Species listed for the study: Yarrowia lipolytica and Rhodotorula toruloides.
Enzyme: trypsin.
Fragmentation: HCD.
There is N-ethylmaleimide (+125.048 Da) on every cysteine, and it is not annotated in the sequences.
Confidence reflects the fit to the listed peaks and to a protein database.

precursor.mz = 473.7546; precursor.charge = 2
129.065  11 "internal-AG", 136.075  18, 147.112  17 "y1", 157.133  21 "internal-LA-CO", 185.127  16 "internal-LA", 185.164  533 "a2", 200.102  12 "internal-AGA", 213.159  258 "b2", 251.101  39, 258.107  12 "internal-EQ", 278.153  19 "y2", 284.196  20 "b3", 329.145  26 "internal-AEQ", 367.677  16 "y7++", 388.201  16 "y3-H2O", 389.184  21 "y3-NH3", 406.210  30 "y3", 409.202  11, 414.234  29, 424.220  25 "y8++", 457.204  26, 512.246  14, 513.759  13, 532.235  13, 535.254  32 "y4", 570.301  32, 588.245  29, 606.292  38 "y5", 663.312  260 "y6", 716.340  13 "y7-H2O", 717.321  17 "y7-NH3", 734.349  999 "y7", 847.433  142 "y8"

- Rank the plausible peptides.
  VLAGAEQMK 99%